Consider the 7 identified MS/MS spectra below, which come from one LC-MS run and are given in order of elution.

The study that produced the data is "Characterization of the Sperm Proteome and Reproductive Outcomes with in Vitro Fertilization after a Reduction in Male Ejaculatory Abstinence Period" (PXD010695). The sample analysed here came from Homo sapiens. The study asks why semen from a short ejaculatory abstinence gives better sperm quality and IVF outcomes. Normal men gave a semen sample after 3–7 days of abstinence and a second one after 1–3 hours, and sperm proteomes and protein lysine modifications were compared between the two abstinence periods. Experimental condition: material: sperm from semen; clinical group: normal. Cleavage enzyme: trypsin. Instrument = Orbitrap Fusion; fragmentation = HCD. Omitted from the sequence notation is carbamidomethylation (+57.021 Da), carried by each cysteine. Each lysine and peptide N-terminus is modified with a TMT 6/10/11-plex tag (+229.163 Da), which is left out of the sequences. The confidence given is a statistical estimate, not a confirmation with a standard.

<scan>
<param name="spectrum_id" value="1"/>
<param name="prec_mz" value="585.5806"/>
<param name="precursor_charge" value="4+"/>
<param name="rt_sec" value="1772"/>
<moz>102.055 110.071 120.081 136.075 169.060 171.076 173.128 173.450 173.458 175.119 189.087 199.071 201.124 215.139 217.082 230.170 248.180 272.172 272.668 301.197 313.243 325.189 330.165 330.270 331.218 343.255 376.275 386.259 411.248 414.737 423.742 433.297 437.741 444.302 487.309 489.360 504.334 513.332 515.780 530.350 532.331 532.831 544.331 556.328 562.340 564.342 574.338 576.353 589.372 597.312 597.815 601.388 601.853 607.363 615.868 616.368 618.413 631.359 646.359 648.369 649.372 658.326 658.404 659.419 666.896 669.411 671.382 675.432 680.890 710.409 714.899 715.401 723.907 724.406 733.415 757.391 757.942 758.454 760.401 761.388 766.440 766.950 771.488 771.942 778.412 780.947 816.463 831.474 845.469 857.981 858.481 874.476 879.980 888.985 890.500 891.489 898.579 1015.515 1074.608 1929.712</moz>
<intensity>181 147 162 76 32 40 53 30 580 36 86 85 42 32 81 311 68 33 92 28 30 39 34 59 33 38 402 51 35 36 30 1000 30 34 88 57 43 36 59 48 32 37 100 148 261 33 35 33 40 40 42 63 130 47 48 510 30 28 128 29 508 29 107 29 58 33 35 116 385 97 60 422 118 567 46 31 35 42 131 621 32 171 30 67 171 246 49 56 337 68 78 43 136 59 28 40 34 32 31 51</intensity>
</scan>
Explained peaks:
| m/z | ion |
|---|---|
| 376.275 | y1 |
| 433.297 | y2 |
| 562.340 | y3 |
| 649.372 | y4 |
| 325.189 | y4²⁺ |
| 778.412 | y5 |
| 331.218 | b1 |
| 444.302 | b2 |
| 646.359 | b4 |
| 761.388 | b5 |
| 874.476 | b6 |
| 616.368 | b7²⁺ |
| 680.890 | b8²⁺ |
| 724.406 | b9²⁺ |
| 780.947 | b10²⁺ |
| 845.469 | b11²⁺ |
| 888.985 | b12²⁺ |
| 544.331 | y3-H2O |
| 272.668 | y3-H2O²⁺ |
| 631.359 | y4-H2O |
| 760.401 | y5-H2O |
| 437.741 | y6-NH3²⁺ |
| 723.907 | y9-H2O²⁺ |
| 607.363 | b7-H2O²⁺ |
| 715.401 | b9-H2O²⁺ |
| 771.942 | b10-H2O²⁺ |
| 879.980 | b12-H2O²⁺ |
| 173.128 | int. LS-CO |
| 189.087 | int. ES-CO |
| 199.071 | int. ES-H2O |
| 201.124 | int. LS |
| 217.082 | int. ES |
| 330.165 | int. ESL |
| 487.309 | int. KE |
| 556.328 | int. KES-H2O |
| 574.338 | int. KES |
| 102.055 | imm(E) |
| 230.170 | cleaved tag |
Proposed sequence: TLSDDIKESLESEGK at M+1
P(correct): 99%
Lower-ranked matches: n/a
Modifications: only the fixed ones
Elemental formula: C92[13C]12H175N20[15N]3O36
Bond coverage: 13 of 14
Observed mass: 2338.293 Da (M+1 peak)
Order not fixed by the main ion series: S3-D4

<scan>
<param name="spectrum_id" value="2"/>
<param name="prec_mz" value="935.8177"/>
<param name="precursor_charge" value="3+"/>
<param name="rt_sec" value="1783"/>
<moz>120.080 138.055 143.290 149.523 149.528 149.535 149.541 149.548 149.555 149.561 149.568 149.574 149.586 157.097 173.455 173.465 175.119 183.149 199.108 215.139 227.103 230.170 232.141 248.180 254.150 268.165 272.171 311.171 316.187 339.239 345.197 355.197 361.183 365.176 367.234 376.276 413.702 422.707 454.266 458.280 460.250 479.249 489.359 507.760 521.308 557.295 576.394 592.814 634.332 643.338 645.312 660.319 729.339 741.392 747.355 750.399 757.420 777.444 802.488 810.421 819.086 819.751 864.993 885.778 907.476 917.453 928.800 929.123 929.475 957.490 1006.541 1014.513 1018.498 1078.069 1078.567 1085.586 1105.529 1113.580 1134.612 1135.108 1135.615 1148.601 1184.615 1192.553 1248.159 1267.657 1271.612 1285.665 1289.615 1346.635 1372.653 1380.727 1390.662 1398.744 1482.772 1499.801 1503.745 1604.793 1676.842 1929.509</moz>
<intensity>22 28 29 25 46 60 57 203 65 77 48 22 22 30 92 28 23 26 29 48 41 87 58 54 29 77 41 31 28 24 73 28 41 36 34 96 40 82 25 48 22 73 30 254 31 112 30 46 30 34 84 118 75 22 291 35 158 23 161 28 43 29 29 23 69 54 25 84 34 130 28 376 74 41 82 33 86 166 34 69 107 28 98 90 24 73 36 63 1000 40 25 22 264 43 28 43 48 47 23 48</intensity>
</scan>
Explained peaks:
| m/z | ion |
|---|---|
| 175.119 | y1 |
| 232.141 | y2 |
| 361.183 | y3 |
| 460.250 | y4 |
| 757.420 | y7 |
| 917.453 | y8 |
| 1018.498 | y9 |
| 1105.529 | y10 |
| 1192.553 | y11 |
| 345.197 | b1 |
| 660.319 | b4 |
| 747.355 | b5 |
| 957.490 | b7 |
| 1014.513 | b8 |
| 1113.580 | b9 |
| 1184.615 | b10 |
| 1285.665 | b11 |
| 1398.744 | b12 |
| 1499.801 | b13 |
| 643.338 | y6-NH3 |
| 729.339 | b5-H2O |
| 1267.657 | b11-H2O |
| 1380.727 | b12-H2O |
| 1085.586 | a9 |
| 929.475 | p-H2O³⁺ |
| 268.165 | int. PLG |
| 316.187 | int. TLT |
| 355.197 | int. SPLG |
| 367.234 | int. PLGV |
| 230.170 | cleaved tag |
Proposed sequence: DPSMSPLGVATLTP[Oxidation]SSTCPSLVEGR at M+1
P(correct): 90%
Lower-ranked matches: n/a
Modifications: oxidation on P14
Elemental formula: C115[13C]4H199N30[15N]O42S2
Bond coverage: 19 of 24
Observed mass: 2804.431 Da (M+1 peak)
Order not fixed by the main ion series: P2-M4, P6-L7, P19-L21

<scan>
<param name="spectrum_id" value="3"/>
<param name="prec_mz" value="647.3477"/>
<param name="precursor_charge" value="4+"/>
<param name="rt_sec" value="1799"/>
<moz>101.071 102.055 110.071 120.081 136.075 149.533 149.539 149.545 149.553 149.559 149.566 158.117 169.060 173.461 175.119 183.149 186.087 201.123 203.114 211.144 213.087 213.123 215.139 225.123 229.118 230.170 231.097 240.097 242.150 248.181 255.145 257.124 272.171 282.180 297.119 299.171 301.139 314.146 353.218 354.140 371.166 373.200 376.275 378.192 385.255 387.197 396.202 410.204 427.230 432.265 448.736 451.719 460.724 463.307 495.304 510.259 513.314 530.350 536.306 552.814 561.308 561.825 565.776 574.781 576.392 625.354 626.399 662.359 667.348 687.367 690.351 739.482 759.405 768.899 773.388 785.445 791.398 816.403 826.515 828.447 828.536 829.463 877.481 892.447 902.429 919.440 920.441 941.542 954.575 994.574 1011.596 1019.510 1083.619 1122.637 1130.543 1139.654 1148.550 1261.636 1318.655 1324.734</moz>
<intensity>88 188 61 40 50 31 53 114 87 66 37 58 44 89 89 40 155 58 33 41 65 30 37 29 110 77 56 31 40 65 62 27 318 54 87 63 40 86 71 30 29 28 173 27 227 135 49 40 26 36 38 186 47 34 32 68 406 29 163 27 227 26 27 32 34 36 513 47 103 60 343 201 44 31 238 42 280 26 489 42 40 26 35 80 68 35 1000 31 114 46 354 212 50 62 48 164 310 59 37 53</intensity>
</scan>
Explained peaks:
| m/z | ion |
|---|---|
| 175.119 | y1 |
| 272.171 | y2 |
| 385.255 | y3 |
| 513.314 | y4 |
| 626.399 | y5 |
| 739.482 | y6 |
| 826.515 | y7 |
| 954.575 | y8 |
| 1011.596 | y9 |
| 1139.654 | y10 |
| 1324.734 | y12 |
| 432.265 | b2 |
| 561.308 | b3 |
| 690.351 | b4 |
| 791.398 | b5 |
| 920.441 | b6 |
| 1019.510 | b7 |
| 1148.550 | b8 |
| 1261.636 | b9 |
| 1318.655 | b10 |
| 255.145 | y2-NH3 |
| 495.304 | y4-H2O |
| 994.574 | y9-NH3 |
| 625.354 | y11-H2O²⁺ |
| 773.388 | b5-H2O |
| 902.429 | b6-H2O |
| 1130.543 | b8-H2O |
| 662.359 | a4 |
| 892.447 | a6 |
| 183.149 | int. LP-CO |
| 186.087 | int. GQ |
| 201.123 | int. SL |
| 211.144 | int. LP |
| 213.087 | int. TE-H2O |
| 229.118 | int. EV |
| 231.097 | int. TE |
| 242.150 | int. LQ |
| 257.124 | int. QQ |
| 299.171 | int. LGQ |
| 314.146 | int. GQQ |
| 371.166 | int. GQQG |
| 427.230 | int. LGQQ |
| 101.071 | imm(Q) |
| 102.055 | imm(E) |
| 230.170 | cleaved tag |
Proposed sequence: TTEETEVELGQQGQSLLQLPR at M+1
P(correct): 99%
Lower-ranked matches: n/a
Modifications: only the fixed ones
Elemental formula: C107[13C]4H186N29[15N]O40
Bond coverage: 19 of 20
Observed mass: 2585.362 Da (M+1 peak)
Order not fixed by the main ion series: T1-T2

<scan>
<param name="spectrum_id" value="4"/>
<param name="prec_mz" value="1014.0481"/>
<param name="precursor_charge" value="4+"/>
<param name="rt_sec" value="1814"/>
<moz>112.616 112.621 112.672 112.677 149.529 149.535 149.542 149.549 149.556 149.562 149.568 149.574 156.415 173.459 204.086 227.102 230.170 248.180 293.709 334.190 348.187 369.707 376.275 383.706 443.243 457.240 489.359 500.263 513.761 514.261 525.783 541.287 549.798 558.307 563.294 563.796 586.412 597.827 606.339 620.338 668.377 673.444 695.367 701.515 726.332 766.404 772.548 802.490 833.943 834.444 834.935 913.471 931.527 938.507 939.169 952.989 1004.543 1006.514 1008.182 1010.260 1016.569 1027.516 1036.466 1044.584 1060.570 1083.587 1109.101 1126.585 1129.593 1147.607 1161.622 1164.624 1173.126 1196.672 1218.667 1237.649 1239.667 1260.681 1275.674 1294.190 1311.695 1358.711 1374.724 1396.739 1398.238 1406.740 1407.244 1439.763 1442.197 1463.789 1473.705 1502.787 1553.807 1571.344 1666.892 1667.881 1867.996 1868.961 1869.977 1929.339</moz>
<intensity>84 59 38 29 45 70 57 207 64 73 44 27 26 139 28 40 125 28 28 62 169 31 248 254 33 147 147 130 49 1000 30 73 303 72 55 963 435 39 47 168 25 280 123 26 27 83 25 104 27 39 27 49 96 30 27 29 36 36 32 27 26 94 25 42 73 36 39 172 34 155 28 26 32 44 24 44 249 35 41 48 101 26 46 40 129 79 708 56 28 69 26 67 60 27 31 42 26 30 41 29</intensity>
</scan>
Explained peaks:
| m/z | ion |
|---|---|
| 376.275 | y1 |
| 489.359 | y2 |
| 586.412 | y3 |
| 293.709 | y3²⁺ |
| 673.444 | y4 |
| 802.490 | y5 |
| 931.527 | y6 |
| 1060.570 | y7 |
| 1147.607 | y8 |
| 1260.681 | y9 |
| 1374.724 | y10 |
| 1502.787 | y11 |
| 1044.584 | y14²⁺ |
| 1109.101 | y15²⁺ |
| 1173.126 | y16²⁺ |
| 1237.649 | y17²⁺ |
| 1294.190 | y18²⁺ |
| 1358.711 | y19²⁺ |
| 1407.244 | y20²⁺ |
| 938.507 | y20³⁺ |
| 1463.789 | y21²⁺ |
| 558.307 | b3 |
| 695.367 | b4 |
| 348.187 | b4²⁺ |
| 766.404 | b5 |
| 383.706 | b5²⁺ |
| 913.471 | b6 |
| 457.240 | b6²⁺ |
| 1027.516 | b7 |
| 514.261 | b7²⁺ |
| 1126.585 | b8 |
| 563.796 | b8²⁺ |
| 1239.667 | b9 |
| 620.338 | b9²⁺ |
| 1161.622 | b16²⁺ |
| 1275.674 | b18²⁺ |
| 1396.739 | b20²⁺ |
| 1129.593 | y8-H2O |
| 1164.624 | y16-NH3²⁺ |
| 1398.238 | y20-H2O²⁺ |
| 541.287 | b3-NH3 |
| 227.102 | int. PE |
| 726.332 | int. PELEQE |
| 230.170 | cleaved tag |
Proposed sequence: AQEHAFNVIPELEQEKLDQNLSEEESPIK at M+1
P(correct): 99%
Lower-ranked matches: n/a
Modifications: only the fixed ones
Elemental formula: C170[13C]12H290N41[15N]3O59
Bond coverage: 25 of 28
Observed mass: 4052.163 Da (M+1 peak)
Order not fixed by the main ion series: A1-E3, L17-D18

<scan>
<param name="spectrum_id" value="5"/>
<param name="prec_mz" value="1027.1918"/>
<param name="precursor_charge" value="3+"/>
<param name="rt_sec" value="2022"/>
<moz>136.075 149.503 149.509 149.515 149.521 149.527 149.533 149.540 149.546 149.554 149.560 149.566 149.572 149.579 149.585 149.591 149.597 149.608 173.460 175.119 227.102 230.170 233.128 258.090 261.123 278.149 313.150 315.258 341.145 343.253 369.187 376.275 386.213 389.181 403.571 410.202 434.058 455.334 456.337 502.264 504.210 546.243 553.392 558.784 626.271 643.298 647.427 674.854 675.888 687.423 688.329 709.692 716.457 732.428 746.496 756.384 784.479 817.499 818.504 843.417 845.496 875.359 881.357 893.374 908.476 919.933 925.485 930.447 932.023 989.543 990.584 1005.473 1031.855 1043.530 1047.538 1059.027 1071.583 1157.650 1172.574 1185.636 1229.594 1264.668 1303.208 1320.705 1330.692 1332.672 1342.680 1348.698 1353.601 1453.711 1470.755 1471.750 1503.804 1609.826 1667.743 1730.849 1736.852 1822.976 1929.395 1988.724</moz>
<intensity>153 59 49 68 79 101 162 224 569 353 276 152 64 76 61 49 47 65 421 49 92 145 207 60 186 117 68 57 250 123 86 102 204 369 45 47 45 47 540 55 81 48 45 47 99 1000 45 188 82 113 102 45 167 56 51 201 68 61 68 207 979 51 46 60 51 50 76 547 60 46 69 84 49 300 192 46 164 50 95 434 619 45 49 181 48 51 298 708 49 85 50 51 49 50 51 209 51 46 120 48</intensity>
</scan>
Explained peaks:
| m/z | ion |
|---|---|
| 175.119 | y1 |
| 386.213 | y4 |
| 546.243 | y5 |
| 643.298 | y6 |
| 756.384 | y7 |
| 843.417 | y8 |
| 930.447 | y9 |
| 1043.530 | y10 |
| 1172.574 | y11 |
| 1229.594 | y12 |
| 1342.680 | y13 |
| 1470.755 | y14 |
| 1730.849 | y16 |
| 343.253 | b1 |
| 456.337 | b2 |
| 553.392 | b3 |
| 716.457 | b4 |
| 845.496 | b5 |
| 1071.583 | b7 |
| 1185.636 | b8 |
| 1348.698 | b9 |
| 1736.852 | b12 |
| 369.187 | y4-NH3 |
| 626.271 | y6-NH3 |
| 1453.711 | y14-NH3 |
| 1330.692 | b9-H2O |
| 315.258 | a1 |
| 817.499 | a5 |
| 1320.705 | a9 |
| 227.102 | int. EP |
| 233.128 | int. PY-CO |
| 258.090 | int. PC |
| 261.123 | int. PY |
| 341.145 | int. PEN |
| 389.181 | int. PYQ |
| 502.264 | int. PYQL |
| 504.210 | int. PENY |
| 688.329 | int. PYQLGE |
| 136.075 | imm(Y) |
| 230.170 | cleaved tag |
| 818.504 | a5+i |
| 1471.750 | y14+i |
Proposed sequence: LLPYEPENYPYQLGEISSLPCPGGR at M+1
P(correct): 99%
Lower-ranked matches: n/a
Modifications: only the fixed ones
Elemental formula: C137[13C]4H213N32[15N]O42S
Bond coverage: 20 of 24
Observed mass: 3078.554 Da (M+1 peak)
Order not fixed by the main ion series: P6-E7, P10-Y11, P22-G24

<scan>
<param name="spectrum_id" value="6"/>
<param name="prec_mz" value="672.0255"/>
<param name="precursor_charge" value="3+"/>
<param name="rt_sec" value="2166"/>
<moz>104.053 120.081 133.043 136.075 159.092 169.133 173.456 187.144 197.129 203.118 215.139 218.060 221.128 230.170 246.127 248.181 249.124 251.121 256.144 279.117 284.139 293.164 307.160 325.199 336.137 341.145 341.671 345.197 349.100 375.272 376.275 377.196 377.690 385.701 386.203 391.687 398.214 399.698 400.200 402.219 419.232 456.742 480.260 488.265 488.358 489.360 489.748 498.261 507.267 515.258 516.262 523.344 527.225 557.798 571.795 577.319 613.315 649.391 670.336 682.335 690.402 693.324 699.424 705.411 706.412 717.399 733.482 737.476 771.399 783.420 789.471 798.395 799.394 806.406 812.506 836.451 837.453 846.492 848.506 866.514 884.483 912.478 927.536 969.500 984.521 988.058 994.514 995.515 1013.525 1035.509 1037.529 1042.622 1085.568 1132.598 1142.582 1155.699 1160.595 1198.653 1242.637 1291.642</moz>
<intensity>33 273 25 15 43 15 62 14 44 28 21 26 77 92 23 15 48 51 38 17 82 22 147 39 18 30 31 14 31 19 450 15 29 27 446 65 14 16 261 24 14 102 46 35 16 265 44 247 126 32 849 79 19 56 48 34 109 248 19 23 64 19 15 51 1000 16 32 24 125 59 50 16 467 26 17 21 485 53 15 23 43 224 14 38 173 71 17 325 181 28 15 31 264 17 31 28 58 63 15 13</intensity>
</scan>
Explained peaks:
| m/z | ion |
|---|---|
| 376.275 | y1 |
| 489.360 | y2 |
| 649.391 | y3 |
| 325.199 | y3²⁺ |
| 706.412 | y4 |
| 345.197 | b1 |
| 402.219 | b2 |
| 516.262 | b3 |
| 613.315 | b4 |
| 799.394 | b5 |
| 912.478 | b6 |
| 1013.525 | b7 |
| 1160.595 | b8 |
| 995.515 | b7-H2O |
| 1142.582 | b8-H2O |
| 488.265 | a3 |
| 771.399 | a5 |
| 884.483 | a6 |
| 1132.598 | a8 |
| 187.144 | int. LT-CO |
| 197.129 | int. LT-H2O |
| 215.139 | int. LT |
| 218.060 | int. GC |
| 221.128 | int. TF-CO |
| 249.124 | int. TF |
| 256.144 | int. PW-CO |
| 284.139 | int. PW |
| 104.053 | imm(M) |
| 120.081 | imm(F) |
| 133.043 | imm(C(cam)) |
| 159.092 | imm(W) |
| 230.170 | cleaved tag |
Proposed sequence: DGNPWLTFM[Oxidation]GCLK at M+1
P(correct): 90%
Lower-ranked matches: n/a
Modifications: oxidation on M9
Elemental formula: C85[13C]8H143N19[15N]2O24S2
Bond coverage: 12 of 12
Observed mass: 2013.055 Da (M+1 peak)
Order not fixed by the main ion series: none

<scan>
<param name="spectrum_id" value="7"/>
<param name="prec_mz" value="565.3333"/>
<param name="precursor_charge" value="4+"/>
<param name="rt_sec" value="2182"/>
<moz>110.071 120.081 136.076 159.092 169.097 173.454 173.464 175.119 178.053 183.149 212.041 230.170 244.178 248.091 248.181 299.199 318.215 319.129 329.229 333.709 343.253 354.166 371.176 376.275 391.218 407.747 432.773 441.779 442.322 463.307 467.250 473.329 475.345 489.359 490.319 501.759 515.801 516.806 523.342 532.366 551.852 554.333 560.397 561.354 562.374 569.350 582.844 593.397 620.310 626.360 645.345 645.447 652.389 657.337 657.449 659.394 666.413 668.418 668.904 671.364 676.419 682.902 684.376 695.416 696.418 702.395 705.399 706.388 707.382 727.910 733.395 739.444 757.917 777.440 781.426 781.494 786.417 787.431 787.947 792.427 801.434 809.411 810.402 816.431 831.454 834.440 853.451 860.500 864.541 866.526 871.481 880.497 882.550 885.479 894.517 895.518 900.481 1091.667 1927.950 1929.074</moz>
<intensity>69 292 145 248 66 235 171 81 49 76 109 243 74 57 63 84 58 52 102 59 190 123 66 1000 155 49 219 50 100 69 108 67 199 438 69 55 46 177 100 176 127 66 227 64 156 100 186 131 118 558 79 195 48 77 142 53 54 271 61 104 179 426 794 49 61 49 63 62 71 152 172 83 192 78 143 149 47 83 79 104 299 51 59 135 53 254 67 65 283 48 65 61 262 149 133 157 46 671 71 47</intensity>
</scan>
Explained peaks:
| m/z | ion |
|---|---|
| 376.275 | y1 |
| 489.359 | y2 |
| 560.397 | y3 |
| 657.449 | y4 |
| 329.229 | y4²⁺ |
| 554.333 | y8²⁺ |
| 582.844 | y9²⁺ |
| 626.360 | y10²⁺ |
| 682.902 | y11²⁺ |
| 739.444 | y12²⁺ |
| 343.253 | b1 |
| 569.350 | b3 |
| 684.376 | b4 |
| 781.426 | b5 |
| 894.517 | b6 |
| 230.170 | cleaved tag |
Proposed sequence: LPEDPLLSGLLDSPALK, carrying a sodium ion in place of a proton (+21.982 Da) at an undetermined site
P(correct): 90%
Lower-ranked matches: n/a
Observed mass: 2257.304 Da